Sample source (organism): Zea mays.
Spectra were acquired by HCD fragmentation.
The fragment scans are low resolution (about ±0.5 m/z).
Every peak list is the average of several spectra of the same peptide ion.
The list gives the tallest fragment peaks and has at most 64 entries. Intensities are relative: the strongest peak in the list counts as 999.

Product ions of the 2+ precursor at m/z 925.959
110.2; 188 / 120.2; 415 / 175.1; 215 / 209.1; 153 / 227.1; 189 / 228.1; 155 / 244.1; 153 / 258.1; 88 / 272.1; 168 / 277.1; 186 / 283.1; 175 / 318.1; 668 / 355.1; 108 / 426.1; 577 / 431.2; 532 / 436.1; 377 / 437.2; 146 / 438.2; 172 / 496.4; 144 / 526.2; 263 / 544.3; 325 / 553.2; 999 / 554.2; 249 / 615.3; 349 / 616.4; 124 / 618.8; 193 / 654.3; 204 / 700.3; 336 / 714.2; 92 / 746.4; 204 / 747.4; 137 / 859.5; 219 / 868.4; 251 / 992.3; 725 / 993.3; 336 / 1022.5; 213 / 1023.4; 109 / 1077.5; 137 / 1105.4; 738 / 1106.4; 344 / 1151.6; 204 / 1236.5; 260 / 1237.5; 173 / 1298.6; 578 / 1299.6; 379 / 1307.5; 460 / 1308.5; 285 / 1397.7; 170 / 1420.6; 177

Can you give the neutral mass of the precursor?
In daltons, 1849.903, from (m/z − 1.00728) × 2.

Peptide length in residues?
Number of residues: 17.

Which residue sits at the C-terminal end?
K, that is, lysine.

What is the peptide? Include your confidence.
DGGSHVFEYLMALLNGK 99%

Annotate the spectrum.
318.1 is y3, 431.2 is y4, 544.3 is y5, 615.3 is y6, 746.4 is y7, 859.5 is y8, 1022.5 is y9, 1151.6 is y10, 1298.6 is y11, 1397.7 is y12, 868.4 is y16 2+, 553.2 is b6, 700.3 is b7, 992.3 is b9, 1105.4 is b10, 1236.5 is b11, 618.8 is b11 2+, 1307.5 is b12, 654.3 is b12 2+, 1420.6 is b13, 526.2 is y5-H2O, 436.1 is b5-H2O, 426.1 is a5, 1077.5 is a10, 110.2 is Imm-H, 120.2 is Imm-F, 437.2 is b5-H2O isotope, 554.2 is b6 isotope, 616.4 is y6 isotope, 993.3 is b9 isotope, 1023.4 is y9 isotope, 1106.4 is b10 isotope, 1237.5 is b11 isotope, 1299.6 is y11 isotope, 1308.5 is b12 isotope

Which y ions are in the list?
y3, y4, y5, y6, y7, y8, y9, y10, y11, y12 and y16.

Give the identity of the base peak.
For m/z 553.2, the assignment is b6: the first 6 residues (DGGSHV), charge 1+.